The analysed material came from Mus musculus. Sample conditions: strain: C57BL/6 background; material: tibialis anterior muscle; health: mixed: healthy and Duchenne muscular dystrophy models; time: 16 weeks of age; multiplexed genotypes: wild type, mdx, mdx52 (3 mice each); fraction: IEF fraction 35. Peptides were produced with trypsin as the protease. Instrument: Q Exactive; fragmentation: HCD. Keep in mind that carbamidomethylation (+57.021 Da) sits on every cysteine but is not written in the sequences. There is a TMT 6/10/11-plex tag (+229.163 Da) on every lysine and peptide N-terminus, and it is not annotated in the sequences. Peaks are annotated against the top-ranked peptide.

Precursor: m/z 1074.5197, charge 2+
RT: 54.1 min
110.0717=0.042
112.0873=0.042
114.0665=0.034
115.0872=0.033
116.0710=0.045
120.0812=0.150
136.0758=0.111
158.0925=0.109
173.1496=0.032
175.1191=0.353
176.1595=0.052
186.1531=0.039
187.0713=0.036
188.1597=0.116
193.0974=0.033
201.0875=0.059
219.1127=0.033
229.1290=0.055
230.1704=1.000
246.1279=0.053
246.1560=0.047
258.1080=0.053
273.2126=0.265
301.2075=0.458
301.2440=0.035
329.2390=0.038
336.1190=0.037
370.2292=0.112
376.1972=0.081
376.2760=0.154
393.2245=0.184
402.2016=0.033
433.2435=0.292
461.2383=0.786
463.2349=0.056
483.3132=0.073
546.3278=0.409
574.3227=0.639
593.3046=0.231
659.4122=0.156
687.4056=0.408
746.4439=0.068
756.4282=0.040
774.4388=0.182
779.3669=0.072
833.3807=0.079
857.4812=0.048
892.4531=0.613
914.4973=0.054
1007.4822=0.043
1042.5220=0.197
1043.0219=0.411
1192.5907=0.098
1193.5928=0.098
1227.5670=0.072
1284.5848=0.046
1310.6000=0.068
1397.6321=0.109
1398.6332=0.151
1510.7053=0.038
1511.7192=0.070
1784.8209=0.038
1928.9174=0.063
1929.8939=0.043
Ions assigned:
175.1191,y1 +R
246.1560,y2 +A
393.2245,y3 +F
593.3046,y5 +AE
779.3669,y7 +GE
892.4531,y8 +L
1007.4822,y9 +D
1227.5670,y11 +GY
301.2075,b1 +A
461.2383,b2 +C
574.3227,b3 +L
687.4056,b4 +I
774.4388,b5 +S
158.0925,y1-NH3
229.1290,y2-NH3
376.1972,y3-NH3
1310.6000,y12-CH4SO
1397.6321,y13-CH4SO
756.4282,b5-H2O
857.4812,b6-CH4SO
914.4973,b7-CH4SO
1192.5907,b9-CH4SO
273.2126,a1
433.2435,a2
546.3278,a3
659.4122,a4
746.4439,a5
1042.5220,precursor-CH4SO++
187.0713,int GE
201.0875,int EA
219.1127,int FA
258.1080,int GEA
336.1190,int GYD
112.0873,R-NH3 immonium
120.0812,F immonium
136.0758,Y immonium
230.1704,tag ion
1043.0219,precursor-CH4SO++ isotope
1193.5928,b9-CH4SO isotope
1398.6332,y13-CH4SO isotope
Possible identities:
1. ACLISM(+15.99)GYDLGEAEFAR 99%
Molecular formula: C90[13C]4H147N22[15N]O30S2; Calculated monoisotopic mass: 2147.0230 Da; Bonds covered: 13 of 16; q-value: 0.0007; From protein: Alpha-actinin-2 (Actn2, Q9JI91); Protein positions: 780-796; Stretches of unproven order: G7-Y8, G11-E12, A13-E14